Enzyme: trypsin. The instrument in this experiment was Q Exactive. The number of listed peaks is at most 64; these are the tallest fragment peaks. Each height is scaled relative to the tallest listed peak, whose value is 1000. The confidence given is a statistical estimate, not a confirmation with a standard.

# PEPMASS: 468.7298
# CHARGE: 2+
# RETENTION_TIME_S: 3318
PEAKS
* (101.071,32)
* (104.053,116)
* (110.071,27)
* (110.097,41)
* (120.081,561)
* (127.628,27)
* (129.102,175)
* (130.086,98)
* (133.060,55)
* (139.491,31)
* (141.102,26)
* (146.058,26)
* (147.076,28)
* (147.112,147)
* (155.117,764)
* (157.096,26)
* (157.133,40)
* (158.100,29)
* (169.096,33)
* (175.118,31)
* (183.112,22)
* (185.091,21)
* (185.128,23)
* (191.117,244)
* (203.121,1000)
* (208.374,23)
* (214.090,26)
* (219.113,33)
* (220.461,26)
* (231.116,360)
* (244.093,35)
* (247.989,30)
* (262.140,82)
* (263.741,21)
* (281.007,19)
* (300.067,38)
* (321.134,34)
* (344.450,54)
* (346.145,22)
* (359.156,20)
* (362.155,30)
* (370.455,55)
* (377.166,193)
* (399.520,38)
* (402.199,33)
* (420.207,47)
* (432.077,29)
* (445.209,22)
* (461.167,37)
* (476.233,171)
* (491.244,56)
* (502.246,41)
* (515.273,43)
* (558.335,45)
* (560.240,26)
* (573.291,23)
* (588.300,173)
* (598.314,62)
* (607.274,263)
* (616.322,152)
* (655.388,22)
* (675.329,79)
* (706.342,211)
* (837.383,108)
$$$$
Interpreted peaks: y1 at 147.11; y2 at 262.14; y3 at 377.17; y4 at 476.23; y5 at 607.27; y6 at 706.34; y7 at 837.38; b2 at 231.12; y1-18 at 129.10; y1-17 at 130.09; y3-18 at 359.16; a2 at 203.12; internal-MVD at 346.15; internal-MVM at 362.16; internal-VMVD at 445.21; internal-MVDD at 461.17; imm. M at 104.05
Proposed peptides:
* VMVMVDDK: 0.99
PTMs: none; Molecular formula: C39H69N9O13S2; Calculated monoisotopic mass: 935.4456 Da; Intensity explained: 48%; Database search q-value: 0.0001; Observed mass: 935.445 Da
Apparently also in the isolation window: MRLNTLSPAEGSK/3 at m/z 468.58, with y4 at 420.21; y5 at 491.24; b4 at 515.27; y6 at 588.30; b5 at 616.32; y7 at 675.33